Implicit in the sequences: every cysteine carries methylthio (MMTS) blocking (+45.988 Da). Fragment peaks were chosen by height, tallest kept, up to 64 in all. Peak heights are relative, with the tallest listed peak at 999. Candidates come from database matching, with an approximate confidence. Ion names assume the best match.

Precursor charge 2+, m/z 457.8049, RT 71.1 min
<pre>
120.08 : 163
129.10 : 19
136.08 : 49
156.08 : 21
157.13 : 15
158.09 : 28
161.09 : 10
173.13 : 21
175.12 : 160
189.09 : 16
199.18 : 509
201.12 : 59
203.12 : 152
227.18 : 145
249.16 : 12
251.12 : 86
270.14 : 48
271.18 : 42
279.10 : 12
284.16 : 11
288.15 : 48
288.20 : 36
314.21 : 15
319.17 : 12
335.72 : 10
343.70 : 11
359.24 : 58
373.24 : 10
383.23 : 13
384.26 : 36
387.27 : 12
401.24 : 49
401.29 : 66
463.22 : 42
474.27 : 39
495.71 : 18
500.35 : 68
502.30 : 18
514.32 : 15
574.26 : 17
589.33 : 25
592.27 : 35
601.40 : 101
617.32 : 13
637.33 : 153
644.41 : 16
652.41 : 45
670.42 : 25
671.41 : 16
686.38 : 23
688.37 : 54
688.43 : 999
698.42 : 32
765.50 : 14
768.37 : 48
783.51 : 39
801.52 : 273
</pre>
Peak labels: 175.12 y1 +R, 288.20 y2 +I, 401.29 y3 +L, 500.35 y4 +V, 601.40 y5 +T, 688.43 y6 +S, 801.52 y7 +L, 227.18 b2 +IL, 314.21 b3 +S, 514.32 b5 +TV, 158.09 y1-NH3, 271.18 y2-NH3, 384.26 y3-NH3, 670.42 y6-H2O, 671.41 y6-NH3, 335.72 y6-H2O²⁺, 783.51 y7-H2O, 199.18 a2, 161.09 internal-ST-CO, 173.13 internal-LS-CO, 189.09 internal-ST, 201.12 internal-LS, 270.14 internal-STV-H2O, 288.15 internal-STV, 401.24 internal-LSTV
Suggested sequence: ILSTVLIR
Match confidence: 0.99
Mods: none | Calculated monoisotopic mass: 913.5961 Da | Mass error: -0.9 ppm | Share of listed intensity explained: 69% | Neutral mass: 913.595 Da | Order taken from the database: none

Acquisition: The sample was taken from Marchantia polymorpha. Enzymatic digestion was performed using trypsin. How were the spectra acquired? On Orbitrap Exploris 480, using HCD.